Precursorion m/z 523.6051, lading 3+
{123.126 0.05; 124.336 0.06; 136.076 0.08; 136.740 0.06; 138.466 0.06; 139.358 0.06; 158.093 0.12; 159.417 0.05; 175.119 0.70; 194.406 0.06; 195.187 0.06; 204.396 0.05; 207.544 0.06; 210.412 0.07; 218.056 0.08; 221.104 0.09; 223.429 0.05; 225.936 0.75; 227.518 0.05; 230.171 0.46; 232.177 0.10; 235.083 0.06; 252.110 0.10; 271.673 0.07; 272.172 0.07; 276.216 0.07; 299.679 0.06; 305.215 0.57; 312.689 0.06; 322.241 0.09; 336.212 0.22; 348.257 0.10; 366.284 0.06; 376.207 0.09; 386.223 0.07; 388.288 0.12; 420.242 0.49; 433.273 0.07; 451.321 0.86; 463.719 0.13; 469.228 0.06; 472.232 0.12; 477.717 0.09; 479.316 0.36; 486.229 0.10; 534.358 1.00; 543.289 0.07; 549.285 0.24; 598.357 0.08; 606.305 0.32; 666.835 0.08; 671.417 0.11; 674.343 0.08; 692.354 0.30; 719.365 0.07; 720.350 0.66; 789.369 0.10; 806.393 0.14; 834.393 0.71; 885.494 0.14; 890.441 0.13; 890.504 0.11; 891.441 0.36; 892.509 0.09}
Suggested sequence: (+304.21)-DEGNNHM(+15.99)K(+304.21)
Assignment confidence: near certain
Molecular formula: C52[13C]14H107N15[15N]4O22S
Monoisotopic mass: 1567.7910 Da
Source protein: Small glutamine-rich tetratricopeptide repeat-containing protein beta (Sgtb, Q80W98)
Position in protein: 90-97
Species: Rattus norvegicus
Identified fragments: y2^2 299.679, whole tag 305.215, b1 420.242, y1 451.321, b6-NH3^2 477.717, b6^2 486.229, y2-CH4SO 534.358, b2 549.285, y2 598.357, b3 606.305, y3-CH4SO 671.417, a4 692.354, b4 720.350, a5 806.393, b5 834.393

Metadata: The sample is from Rattus norvegicus. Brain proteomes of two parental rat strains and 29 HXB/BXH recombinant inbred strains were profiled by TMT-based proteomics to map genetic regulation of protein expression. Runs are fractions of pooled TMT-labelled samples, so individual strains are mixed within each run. Sample details: material: whole brain. Digestion enzyme: trypsin. Setup: Orbitrap Fusion, HCD.